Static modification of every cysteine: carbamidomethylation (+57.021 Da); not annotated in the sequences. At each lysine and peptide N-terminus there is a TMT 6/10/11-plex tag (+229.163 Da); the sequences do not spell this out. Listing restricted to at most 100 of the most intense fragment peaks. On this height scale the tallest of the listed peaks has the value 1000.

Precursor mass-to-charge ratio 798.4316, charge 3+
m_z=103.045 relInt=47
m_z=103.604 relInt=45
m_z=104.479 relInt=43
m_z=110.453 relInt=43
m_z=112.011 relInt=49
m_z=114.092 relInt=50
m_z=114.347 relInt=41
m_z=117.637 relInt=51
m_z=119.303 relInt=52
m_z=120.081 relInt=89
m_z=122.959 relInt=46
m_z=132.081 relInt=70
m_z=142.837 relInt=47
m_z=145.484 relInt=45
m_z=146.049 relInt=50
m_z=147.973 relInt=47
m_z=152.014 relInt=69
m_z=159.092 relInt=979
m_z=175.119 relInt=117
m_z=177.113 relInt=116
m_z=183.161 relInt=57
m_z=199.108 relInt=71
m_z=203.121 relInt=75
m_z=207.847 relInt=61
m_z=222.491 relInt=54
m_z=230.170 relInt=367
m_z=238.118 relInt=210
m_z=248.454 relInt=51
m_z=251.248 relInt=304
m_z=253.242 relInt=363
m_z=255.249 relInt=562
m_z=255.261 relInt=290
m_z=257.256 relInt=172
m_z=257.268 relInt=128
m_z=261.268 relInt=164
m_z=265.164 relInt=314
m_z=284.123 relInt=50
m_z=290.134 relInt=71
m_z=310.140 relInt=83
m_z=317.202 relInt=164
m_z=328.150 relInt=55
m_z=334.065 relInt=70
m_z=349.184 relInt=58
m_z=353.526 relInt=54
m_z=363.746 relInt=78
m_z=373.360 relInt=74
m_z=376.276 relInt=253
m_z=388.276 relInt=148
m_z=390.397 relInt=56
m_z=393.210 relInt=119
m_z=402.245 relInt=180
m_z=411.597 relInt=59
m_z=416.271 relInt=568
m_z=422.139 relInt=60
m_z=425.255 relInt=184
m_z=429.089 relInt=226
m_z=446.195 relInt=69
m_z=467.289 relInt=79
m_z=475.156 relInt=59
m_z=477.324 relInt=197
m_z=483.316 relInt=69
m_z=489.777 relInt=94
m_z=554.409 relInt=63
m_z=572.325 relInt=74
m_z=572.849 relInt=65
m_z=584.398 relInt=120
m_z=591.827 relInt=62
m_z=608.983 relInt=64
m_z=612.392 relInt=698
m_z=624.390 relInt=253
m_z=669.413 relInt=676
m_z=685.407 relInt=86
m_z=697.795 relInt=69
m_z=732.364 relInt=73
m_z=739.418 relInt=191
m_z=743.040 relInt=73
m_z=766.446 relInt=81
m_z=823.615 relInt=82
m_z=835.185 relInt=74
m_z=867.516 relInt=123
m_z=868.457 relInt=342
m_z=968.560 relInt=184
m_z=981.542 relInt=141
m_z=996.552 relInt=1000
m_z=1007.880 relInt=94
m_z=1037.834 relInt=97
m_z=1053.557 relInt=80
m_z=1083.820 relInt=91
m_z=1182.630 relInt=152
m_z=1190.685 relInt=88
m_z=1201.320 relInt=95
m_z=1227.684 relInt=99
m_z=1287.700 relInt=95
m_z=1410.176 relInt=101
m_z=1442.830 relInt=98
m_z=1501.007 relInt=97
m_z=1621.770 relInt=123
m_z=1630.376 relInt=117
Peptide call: SVPVGPTEWMVLEDFTK - very strong, 99%
Theoretical neutral mass: 2392.2754 Da
Error: -1.0 ppm
Explained intensity: 47%
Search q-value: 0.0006
Order taken from the database: P3-V4, P6-T7, M10-V11
Fragment matches: 376.276 y1, 477.324 y2, 624.390 y3, 739.418 y4, 868.457 y5, 981.542 y6, 317.202 b1, 416.271 b2, 612.392 b4, 669.413 b5, 867.516 b7, 996.552 b8, 1182.630 b9, 388.276 a2, 584.398 a4, 968.560 a8, 199.108 internal PT, 310.140 internal PTE-H2O, 328.150 internal PTE, 120.081 Imm-F, 159.092 Imm-W, 230.170 cleaved tag

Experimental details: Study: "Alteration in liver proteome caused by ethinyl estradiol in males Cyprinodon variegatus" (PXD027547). Sample source (organism): Cyprinodon variegatus. Experimental condition: run type: fraction series; material: liver; sex: male; TMT mix: 5 ethinyl estradiol 100 ng/L pools and 5 solvent control (DMSO) pools; time: 7 days exposure. The peptides result from digestion with trypsin. Acquisition was done on LTQ Orbitrap Elite.